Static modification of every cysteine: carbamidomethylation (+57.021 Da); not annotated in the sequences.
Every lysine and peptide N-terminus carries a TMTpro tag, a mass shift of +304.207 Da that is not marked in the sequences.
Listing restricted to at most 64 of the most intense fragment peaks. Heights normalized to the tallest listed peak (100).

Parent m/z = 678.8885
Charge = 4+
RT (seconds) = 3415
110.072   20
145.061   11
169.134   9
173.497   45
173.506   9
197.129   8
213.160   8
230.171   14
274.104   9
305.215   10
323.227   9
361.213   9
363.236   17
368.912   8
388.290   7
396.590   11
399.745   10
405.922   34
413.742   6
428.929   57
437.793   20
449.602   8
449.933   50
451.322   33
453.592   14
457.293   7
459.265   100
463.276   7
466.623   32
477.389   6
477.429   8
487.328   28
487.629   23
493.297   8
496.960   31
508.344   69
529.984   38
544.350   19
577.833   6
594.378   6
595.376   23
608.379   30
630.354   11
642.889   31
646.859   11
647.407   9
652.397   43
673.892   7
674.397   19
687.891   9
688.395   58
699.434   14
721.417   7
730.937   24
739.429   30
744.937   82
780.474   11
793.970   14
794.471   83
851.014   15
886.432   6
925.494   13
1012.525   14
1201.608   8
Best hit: KHVNQCIVISGESGSGK [very strong]
PTMs: only the fixed ones
Chemical formula: C98[13C]21H201N27[15N]6O35S
Precursor mass error: +1.4 ppm
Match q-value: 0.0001
Source protein: Unconventional myosin-IXb (Myo9b, Q9QY06)
Taxon: Mus musculus
Precursor neutral mass: 2711.525 Da
Identified fragments:
  451.32 y(1)
  508.34 y(2)
  595.38 y(3)
  652.40 y(4)
  739.43 y(5)
  925.49 y(7)
  1012.53 y(8)
  437.79 b(2)²⁺
  487.33 b(3)²⁺
  544.35 b(4)²⁺
  363.24 b(4)³⁺
  608.38 b(5)²⁺
  405.92 b(5)³⁺
  688.40 b(6)²⁺
  459.27 b(6)³⁺
  744.94 b(7)²⁺
  496.96 b(7)³⁺
  794.47 b(8)²⁺
  529.98 b(8)³⁺
  851.01 b(9)²⁺
  721.42 y(5)-H2O
  361.21 y(5)-H2O²⁺
  145.06 SG internal
  213.16 IV internal
  274.10 SGE internal
  110.07 immonium H
  305.22 intact tag

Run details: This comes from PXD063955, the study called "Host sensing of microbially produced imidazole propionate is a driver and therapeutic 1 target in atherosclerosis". Source organism: Mus musculus. Digest: trypsin. Tandem mass spectra were obtained on Orbitrap Fusion by means of HCD fragmentation.